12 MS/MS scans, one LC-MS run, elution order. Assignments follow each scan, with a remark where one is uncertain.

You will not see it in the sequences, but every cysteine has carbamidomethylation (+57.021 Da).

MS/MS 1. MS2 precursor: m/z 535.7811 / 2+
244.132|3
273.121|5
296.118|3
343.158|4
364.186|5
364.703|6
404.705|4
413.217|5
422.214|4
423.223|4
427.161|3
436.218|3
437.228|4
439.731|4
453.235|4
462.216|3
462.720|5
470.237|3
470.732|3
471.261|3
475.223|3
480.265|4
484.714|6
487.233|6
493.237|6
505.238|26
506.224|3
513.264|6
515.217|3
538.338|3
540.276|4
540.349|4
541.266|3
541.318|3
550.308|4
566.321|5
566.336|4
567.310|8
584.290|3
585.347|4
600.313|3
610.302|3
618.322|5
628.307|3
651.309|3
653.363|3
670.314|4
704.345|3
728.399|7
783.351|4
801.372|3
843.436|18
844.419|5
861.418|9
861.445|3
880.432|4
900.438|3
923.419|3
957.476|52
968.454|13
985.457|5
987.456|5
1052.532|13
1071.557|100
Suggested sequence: IND[-18.0106]KLSQDR - unlikely / INDKLS[-18.0106]QDR - unlikely
These differ only in where the modification sits.
Precursor neutral mass: 1069.548 Da
Assigned peaks (best match): {"273.121": "y2-NH3", "364.703": "y6-H2O^2", "413.217": "y7-H2O^2", "436.218": "b4-NH3", "470.237": "y8-H2O^2", "470.732": "y8-NH3^2", "487.233": "y4-H2O", "505.238": "y4", "538.338": "a5", "566.336": "b5", "600.313": "y5-H2O", "618.322": "y5", "653.363": "b6", "728.399": "y6-H2O", "843.436": "y7", "957.476": "y8"}

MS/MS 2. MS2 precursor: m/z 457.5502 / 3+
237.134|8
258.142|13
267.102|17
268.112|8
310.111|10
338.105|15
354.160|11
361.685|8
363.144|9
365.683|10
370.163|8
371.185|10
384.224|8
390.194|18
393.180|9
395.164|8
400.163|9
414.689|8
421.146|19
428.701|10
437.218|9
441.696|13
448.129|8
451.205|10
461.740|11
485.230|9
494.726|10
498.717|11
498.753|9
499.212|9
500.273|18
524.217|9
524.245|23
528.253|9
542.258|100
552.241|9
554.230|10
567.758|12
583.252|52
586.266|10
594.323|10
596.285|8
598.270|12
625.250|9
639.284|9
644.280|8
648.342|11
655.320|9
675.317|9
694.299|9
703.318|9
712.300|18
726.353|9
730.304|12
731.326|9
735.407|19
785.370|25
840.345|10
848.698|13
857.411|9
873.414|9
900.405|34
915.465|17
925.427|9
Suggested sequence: VHFSDGSVHQ[+0.9840]EK - possible
Precursor neutral mass: 1369.629 Da
Assigned peaks: {"237.134": "b2", "258.142": "y2-H2O", "441.696": "y8-H2O^2", "524.245": "y4-H2O", "542.258": "y4", "567.758": "y10^2", "586.266": "b5", "712.300": "b7-H2O", "730.304": "b7", "785.370": "y7", "900.405": "y8"}

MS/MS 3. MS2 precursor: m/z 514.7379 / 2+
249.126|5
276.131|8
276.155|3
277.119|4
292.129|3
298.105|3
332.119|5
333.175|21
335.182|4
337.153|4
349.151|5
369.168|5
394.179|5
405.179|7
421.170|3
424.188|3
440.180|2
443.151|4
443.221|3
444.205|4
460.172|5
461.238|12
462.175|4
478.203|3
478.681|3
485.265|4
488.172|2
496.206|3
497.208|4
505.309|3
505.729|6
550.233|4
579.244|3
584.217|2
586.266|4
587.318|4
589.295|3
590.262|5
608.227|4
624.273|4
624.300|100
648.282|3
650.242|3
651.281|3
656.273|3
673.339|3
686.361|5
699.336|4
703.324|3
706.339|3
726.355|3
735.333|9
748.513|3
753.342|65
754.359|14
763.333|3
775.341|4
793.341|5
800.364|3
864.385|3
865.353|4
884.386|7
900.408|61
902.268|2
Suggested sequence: GAFEYQGQ[+0.9840]K - confident
Cleavages seen: 6 of 8
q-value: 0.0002
Protein's organism: Flavobacterium johnsoniae
Precursor neutral mass: 1027.461 Da
Stretches of unproven order: G1-A2, Q8-K9
Assigned peaks: {"249.126": "int. FE-CO", "276.131": "b3", "276.155": "y2", "277.119": "int. FE", "292.129": "int. YQ", "333.175": "y3", "349.151": "int. YQG", "405.179": "b4", "421.170": "int. EYQ", "440.180": "int. FEY", "443.221": "y4-H2O", "444.205": "y4-NH3", "461.238": "y4", "505.729": "precursor-H2O^2", "550.233": "b5-H2O", "624.300": "y5", "735.333": "y6-H2O", "753.342": "y6", "865.353": "b8-NH3", "900.408": "y7"}

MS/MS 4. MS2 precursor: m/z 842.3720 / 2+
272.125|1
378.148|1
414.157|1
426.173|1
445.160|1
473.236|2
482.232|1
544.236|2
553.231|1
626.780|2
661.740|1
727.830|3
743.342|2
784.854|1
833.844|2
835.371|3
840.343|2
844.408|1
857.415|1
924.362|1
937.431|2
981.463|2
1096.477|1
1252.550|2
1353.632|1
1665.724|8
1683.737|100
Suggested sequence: DNTTGVDHTWN[-17.0265]GVER - likely
Precursor neutral mass: 1682.729 Da
Assigned peaks: {"414.157": "b4-H2O", "482.232": "y8-H2O^2", "626.780": "y11^2", "727.830": "y13^2", "743.342": "y6", "784.854": "y14^2", "833.844": "precursor-NH3^2", "840.343": "b8", "844.408": "y7", "924.362": "b9-NH3", "981.463": "y8", "1096.477": "y9", "1252.550": "y11", "1353.632": "y12", "1683.737": "precursor"}

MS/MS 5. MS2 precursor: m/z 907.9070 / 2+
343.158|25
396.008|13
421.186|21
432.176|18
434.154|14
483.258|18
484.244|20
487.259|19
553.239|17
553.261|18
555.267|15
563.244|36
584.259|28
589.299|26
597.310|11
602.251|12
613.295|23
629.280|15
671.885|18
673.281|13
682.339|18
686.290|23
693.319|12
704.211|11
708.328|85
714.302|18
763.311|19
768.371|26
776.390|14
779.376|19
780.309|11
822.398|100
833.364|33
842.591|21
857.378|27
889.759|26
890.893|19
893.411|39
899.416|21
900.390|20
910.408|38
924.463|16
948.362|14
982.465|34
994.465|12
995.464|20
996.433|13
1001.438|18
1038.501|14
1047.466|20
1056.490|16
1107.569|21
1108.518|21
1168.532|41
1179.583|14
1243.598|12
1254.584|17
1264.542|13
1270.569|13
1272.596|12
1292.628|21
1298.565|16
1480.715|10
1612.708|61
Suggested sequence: unidentified
Precursor neutral mass: 1813.799 Da

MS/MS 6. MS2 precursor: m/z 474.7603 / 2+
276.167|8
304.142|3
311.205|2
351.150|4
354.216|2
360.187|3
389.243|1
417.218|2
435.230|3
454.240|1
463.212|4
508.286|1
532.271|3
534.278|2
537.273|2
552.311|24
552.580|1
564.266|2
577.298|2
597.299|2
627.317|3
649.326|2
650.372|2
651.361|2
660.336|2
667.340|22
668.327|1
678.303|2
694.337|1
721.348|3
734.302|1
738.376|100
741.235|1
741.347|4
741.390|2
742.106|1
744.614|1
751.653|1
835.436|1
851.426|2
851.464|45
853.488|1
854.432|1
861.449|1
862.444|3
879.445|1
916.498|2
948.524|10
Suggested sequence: PIADYLTR - confident
Cleavages seen: 6 of 7
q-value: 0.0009
Protein's organism: Flavobacterium johnsoniae
Precursor neutral mass: 947.506 Da
Stretches of unproven order: T7-R8
Assigned peaks: {"276.167": "y2", "389.243": "y3", "552.311": "y4", "649.326": "y5-H2O", "667.340": "y5", "721.348": "y6-NH3", "738.376": "y6", "851.464": "y7"}

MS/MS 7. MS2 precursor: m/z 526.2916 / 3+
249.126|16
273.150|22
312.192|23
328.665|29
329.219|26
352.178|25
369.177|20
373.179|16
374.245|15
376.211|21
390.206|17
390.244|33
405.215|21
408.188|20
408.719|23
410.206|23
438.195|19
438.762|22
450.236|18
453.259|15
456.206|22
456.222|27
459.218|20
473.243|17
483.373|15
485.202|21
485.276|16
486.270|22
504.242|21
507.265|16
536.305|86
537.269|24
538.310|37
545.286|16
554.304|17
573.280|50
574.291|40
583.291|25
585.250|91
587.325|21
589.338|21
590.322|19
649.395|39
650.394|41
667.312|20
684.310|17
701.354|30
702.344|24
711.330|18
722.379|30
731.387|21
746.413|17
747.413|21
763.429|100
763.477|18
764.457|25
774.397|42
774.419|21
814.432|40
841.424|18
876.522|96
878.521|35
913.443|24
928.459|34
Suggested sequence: TDKEVQINIFEIK - likely
Precursor neutral mass: 1575.853 Da
Assigned peaks: {"438.762": "y7^2", "456.206": "b4-H2O", "456.222": "b8-NH3^2", "504.242": "int. NIFE", "536.305": "y4", "573.280": "b5", "649.395": "y5", "684.310": "b6-NH3", "701.354": "b6", "746.413": "y6-NH3", "763.429": "y6", "814.432": "b7", "876.522": "y7", "928.459": "b8"}

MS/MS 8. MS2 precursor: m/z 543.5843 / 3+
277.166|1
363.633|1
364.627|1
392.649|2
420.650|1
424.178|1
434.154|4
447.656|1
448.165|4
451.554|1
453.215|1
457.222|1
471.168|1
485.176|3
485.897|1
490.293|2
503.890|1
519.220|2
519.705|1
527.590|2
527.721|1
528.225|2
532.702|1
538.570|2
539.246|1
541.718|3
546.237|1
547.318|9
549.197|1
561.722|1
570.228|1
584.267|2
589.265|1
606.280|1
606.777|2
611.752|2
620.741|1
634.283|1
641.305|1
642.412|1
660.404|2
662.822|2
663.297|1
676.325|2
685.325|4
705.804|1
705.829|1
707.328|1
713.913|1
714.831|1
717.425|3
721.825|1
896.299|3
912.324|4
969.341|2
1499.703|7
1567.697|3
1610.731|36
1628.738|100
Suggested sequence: EMIWQGEGLGTLTR with a calcium ion in place of two protons (+37.947 Da); the site is not settled - unlikely / EMIWQGEGIGTLTR with a calcium ion in place of two protons (+37.947 Da); the site is not settled - unlikely
The sequence fits with Ile and with Leu.
Precursor neutral mass: 1627.731 Da
Assigned peaks (best match): {"490.293": "y4", "547.318": "y5", "660.404": "y6", "717.425": "y7", "912.324": "b7", "969.341": "b8", "1628.738": "precursor"}

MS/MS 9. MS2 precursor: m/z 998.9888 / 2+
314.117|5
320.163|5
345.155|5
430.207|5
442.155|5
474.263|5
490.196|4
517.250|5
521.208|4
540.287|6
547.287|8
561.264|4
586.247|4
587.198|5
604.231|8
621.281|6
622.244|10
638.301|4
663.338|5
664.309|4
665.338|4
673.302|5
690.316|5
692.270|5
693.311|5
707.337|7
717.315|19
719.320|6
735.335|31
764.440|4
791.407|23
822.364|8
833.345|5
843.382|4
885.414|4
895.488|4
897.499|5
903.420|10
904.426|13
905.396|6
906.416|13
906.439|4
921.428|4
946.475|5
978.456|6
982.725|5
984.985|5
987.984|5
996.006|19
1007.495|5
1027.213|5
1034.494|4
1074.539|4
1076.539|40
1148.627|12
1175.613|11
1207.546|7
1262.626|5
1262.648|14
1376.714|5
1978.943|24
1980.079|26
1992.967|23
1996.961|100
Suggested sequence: N[+0.9840]GANTYISVGLDPFTQGNK - likely / NGAN[+0.9840]TYISVGLDPFTQGNK - unlikely
These differ only in where the modification sits.
Protein's organism: Flavobacterium johnsoniae
Precursor neutral mass: 1995.963 Da
Assigned peaks (best match): {"442.155": "b5-NH3", "547.287": "y5", "604.231": "b6-H2O", "622.244": "b6", "707.337": "a7", "717.315": "b7-H2O", "735.335": "b7", "791.407": "y7", "822.364": "b8", "903.420": "b9-H2O", "906.439": "y8", "921.428": "b9", "978.456": "b10", "1076.539": "y10", "1175.613": "y11", "1262.648": "y12", "1996.961": "precursor"}

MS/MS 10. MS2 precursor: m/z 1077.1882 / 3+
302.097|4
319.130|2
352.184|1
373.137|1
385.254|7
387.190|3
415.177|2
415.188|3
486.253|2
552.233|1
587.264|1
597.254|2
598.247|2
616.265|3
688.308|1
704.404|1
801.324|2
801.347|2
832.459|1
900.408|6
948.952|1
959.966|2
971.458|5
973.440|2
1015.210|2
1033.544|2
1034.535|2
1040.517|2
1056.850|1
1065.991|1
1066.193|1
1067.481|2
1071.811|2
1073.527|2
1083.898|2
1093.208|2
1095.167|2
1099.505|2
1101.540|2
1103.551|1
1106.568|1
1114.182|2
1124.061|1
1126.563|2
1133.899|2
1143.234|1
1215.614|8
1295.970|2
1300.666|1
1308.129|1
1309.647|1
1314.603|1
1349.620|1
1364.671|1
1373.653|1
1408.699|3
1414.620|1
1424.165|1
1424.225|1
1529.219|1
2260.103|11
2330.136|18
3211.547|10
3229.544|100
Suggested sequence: N[+0.9840]GEIAEWVAGGNLYTDKFTENSQTAFPLR - probable
Cleavages seen: 12 of 28
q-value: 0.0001
Protein's organism: Flavobacterium johnsoniae
Precursor neutral mass: 3228.543 Da
Stretches of unproven order: N1-E3, A5-E6, G11-E20, N21-S22, T24-A25, P27-R29
Assigned peaks: {"302.097": "b3", "385.254": "y3", "415.177": "b4", "597.254": "b6-H2O", "598.247": "b6-NH3", "704.404": "y6", "801.347": "b7", "832.459": "y7", "900.408": "b8", "971.458": "b9", "1033.544": "y9", "1067.481": "b11-H2O", "1101.540": "y19^2", "1308.129": "y23^2", "1349.620": "b25^2", "1414.620": "b26-NH3^2", "2330.136": "y21", "3229.544": "precursor"}

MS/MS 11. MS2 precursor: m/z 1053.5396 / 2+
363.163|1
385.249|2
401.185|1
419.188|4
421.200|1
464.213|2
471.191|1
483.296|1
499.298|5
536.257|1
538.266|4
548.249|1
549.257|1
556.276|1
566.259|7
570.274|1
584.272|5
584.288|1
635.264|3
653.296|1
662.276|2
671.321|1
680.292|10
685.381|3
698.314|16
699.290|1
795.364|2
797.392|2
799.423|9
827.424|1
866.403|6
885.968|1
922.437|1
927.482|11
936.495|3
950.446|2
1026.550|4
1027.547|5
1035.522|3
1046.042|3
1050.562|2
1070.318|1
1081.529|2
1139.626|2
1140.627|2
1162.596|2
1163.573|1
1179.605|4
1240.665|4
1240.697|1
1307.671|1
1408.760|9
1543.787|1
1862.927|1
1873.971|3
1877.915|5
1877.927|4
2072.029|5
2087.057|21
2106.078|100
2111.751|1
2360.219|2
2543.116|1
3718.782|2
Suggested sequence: AYTTFNPATLVQNWNRPI - confident
Cleavages seen: 14 of 17
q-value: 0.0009
Precursor neutral mass: 2105.065 Da
Stretches of unproven order: A1-Y2, T4-F5, P17-I18
Assigned peaks: {"363.163": "int. TFN", "385.249": "y3", "419.188": "b4-H2O", "464.213": "int. TTFN", "499.298": "y4", "556.276": "a5", "566.259": "b5-H2O", "584.272": "b5", "680.292": "b6-H2O", "685.381": "y5", "698.314": "b6", "795.364": "b7", "799.423": "y6", "866.403": "b8", "885.968": "y15^2", "927.482": "y7", "936.495": "y16^2", "1026.550": "y8", "1139.626": "y9", "1162.596": "b11-NH3", "1179.605": "b11", "1240.665": "y10", "1307.671": "b12", "1408.760": "y12", "1877.927": "b16", "2106.078": "precursor"}

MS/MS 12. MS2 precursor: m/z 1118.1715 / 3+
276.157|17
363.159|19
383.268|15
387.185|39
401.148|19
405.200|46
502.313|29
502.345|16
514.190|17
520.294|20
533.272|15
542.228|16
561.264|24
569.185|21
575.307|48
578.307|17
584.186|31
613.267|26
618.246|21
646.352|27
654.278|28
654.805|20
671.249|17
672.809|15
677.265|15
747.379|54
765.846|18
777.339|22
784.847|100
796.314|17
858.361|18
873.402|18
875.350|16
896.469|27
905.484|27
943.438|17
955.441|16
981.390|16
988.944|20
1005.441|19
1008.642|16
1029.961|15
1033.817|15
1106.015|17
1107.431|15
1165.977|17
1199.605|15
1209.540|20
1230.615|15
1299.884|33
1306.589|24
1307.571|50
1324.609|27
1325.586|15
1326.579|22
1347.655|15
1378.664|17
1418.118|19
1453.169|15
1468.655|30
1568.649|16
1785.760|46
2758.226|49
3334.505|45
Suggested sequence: VGYQFNDNWTVGGEFAVSSSNDETTAGIEEK at M+1 - unlikely / VGYQFNDNWTVGGEFAVSSSN[+0.9840]DETTAGIEEK - unlikely
Precursor neutral mass: 3351.493 Da (M+1 peak)
Assigned peaks (best match): {"276.157": "y2", "387.185": "y3-H2O", "405.200": "y3", "575.307": "y5", "646.352": "y6", "747.379": "y7", "1005.441": "y20-H2O^2", "1106.015": "y22-NH3^2", "1306.589": "b11-H2O", "1307.571": "b11-NH3", "1324.609": "b11"}

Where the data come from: The sample was taken from Flavobacterium johnsoniae. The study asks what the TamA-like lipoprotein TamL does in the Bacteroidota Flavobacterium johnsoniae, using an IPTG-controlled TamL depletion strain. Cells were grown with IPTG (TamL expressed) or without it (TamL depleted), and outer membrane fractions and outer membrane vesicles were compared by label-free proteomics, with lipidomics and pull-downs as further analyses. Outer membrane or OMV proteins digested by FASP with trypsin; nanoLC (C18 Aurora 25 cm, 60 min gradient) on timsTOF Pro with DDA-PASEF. Cleaved with trypsin. Instrument for these spectra: timsTOF Pro.